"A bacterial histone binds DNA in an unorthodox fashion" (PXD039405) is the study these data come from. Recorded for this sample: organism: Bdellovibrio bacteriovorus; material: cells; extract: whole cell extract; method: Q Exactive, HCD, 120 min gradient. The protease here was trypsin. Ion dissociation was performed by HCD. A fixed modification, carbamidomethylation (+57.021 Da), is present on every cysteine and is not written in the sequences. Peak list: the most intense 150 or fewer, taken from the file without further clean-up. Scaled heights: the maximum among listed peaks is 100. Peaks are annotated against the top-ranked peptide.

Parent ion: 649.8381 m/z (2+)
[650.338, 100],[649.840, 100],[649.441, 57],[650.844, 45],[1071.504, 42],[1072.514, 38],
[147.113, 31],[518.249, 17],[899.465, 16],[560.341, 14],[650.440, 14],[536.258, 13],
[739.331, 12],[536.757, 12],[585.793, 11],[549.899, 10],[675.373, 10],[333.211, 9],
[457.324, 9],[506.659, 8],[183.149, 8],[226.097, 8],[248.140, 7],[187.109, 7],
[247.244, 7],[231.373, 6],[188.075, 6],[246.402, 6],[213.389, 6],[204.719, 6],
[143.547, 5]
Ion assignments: 147.11 y1 +K, 333.21 y3 +SV, 560.34 y6 +GGI, 675.37 y7 +N(+0.98), 899.47 y9 +SH, 1071.50 y11 +GD, 536.26 y11²⁺, 585.79 y12²⁺ +V, 739.33 b7, 518.25 b11-H2O²⁺, 649.84 p²⁺, 187.11 internal SV, 536.76 y11²⁺ iso1, 650.34 p²⁺ iso1, 650.84 p²⁺ iso2, 1072.51 y11 iso1
Candidate: KVGDSHN(+0.98)GGISVK
Probability: 99%
Could also be: none close
Mods: deamidation on N7
Calculated monoisotopic mass: 1297.6626 Da
Explained intensity: 75%
Protein: YCE I like family protein (Bd2001, Q6MLK7)
Residues: 39-51
Taxon: Bdellovibrio bacteriovorus
Order not shown by the fragments: G3-D4, S5-H6, G8-I10, S11-V12